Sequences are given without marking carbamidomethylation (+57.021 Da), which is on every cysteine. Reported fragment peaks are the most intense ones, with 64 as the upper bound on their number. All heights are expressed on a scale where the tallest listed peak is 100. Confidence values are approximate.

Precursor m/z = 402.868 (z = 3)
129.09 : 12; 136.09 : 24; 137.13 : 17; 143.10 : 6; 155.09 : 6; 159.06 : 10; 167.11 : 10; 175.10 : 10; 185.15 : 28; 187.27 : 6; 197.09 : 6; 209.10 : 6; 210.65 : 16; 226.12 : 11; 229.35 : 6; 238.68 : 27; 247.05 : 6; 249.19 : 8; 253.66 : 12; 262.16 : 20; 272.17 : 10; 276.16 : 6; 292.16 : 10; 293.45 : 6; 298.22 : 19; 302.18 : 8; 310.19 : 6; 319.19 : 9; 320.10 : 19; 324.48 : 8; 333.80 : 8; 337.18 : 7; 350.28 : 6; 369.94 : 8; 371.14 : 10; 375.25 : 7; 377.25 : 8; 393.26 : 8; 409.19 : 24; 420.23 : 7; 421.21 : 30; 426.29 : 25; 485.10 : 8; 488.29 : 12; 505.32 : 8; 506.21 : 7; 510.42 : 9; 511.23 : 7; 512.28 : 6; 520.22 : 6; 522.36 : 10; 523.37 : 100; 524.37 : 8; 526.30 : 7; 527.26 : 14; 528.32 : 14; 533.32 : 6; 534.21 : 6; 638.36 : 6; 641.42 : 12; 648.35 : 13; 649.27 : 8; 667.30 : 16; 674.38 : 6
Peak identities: 185.15 -> y1 +R[+10.0083], 298.22 -> y2 +L, 426.29 -> y3 +Q, 523.37 -> y4 +P, 638.36 -> y5 +D, 337.18 -> b3 +QAH, 167.11 -> y1-H2O, 505.32 -> y4-H2O, 319.19 -> b3-H2O, 420.23 -> b4-H2O, 421.21 -> b4-NH3, 320.10 -> b3-NH3 or y5^2+, 524.37 -> y4 13C
Interpretation: QAHTMDPQLR[+10.0083] - 99%
Modifications: a heavy SILAC label on R10
Backbone bonds with an ion: 6 of 9
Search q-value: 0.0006
Source protein: Fatty acid synthase (FASN, P49327)
Residues: 71-80
Species: Homo sapiens
Observed mass: 1205.582 Da
Order not fixed by the main ion series: Q1-H3, T4-M5

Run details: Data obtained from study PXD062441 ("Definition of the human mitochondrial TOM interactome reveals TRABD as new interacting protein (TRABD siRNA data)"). The sample derives from Homo sapiens. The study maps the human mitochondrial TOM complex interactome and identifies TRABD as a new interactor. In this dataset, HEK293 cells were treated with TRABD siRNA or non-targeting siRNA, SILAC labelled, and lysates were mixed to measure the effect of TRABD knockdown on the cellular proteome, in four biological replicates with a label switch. Sample details: strain: HEK293 Flp-In T-REx; material: whole cell lysate; medium: SILAC DMEM high glucose with 10% dialyzed FBS; time: 72 h after siRNA transfection; silac mix: TRABD siRNA versus non-targeting siRNA. Peptides were generated by digestion with trypsin. Run on Orbitrap Ascend, fragmented with HCD. MS2 resolution: low (0.5 m/z tolerance).